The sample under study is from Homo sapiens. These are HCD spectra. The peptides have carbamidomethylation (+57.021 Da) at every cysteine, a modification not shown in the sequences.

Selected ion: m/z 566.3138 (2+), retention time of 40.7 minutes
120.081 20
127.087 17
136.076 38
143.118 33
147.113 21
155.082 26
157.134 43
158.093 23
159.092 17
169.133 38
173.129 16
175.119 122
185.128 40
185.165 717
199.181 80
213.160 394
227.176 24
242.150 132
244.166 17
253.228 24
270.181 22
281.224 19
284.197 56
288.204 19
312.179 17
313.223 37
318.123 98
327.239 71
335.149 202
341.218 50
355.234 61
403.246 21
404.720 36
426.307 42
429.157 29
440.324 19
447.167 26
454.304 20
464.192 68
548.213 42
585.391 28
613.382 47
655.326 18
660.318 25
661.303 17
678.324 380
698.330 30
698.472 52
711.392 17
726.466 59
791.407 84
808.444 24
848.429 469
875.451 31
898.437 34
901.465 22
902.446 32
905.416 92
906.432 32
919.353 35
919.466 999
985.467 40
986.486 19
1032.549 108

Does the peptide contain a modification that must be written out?
No, there is none to report.

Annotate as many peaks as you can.
| m/z | ion |
|---|---|
| 157.13 | int LA-CO |
| 158.09 | y1-NH3 |
| 175.12 | y1 |
| 185.13 | int LA |
| 185.17 | a2 |
| 199.18 | int LL-CO |
| 213.16 | b2 |
| 227.18 | int LL |
| 242.15 | int LAG |
| 284.20 | b3 |
| 313.22 | a4 |
| 318.12 | y2-NH3 |
| 335.15 | y2 |
| 341.22 | b4 |
| 355.23 | int LAGL |
| 426.31 | a5 |
| 447.17 | y3-NH3 |
| 454.30 | b5 |
| 464.19 | y3 |
| 548.21 | y4-NH3 |
| 660.32 | y5-H2O |
| 661.30 | y5-NH3 |
| 678.32 | y5 |
| 791.41 | y6 |
| 848.43 | y7 |
| 902.45 | y8-NH3 |
| 919.47 | y8 |
| 1032.55 | y9 |

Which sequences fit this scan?
VLAGLLTECR
Probability correct: 99%

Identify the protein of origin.
Tumor necrosis factor alpha-induced protein 8-like protein 2 (TNFAIP8L2, Q6P589), residues 115 to 124.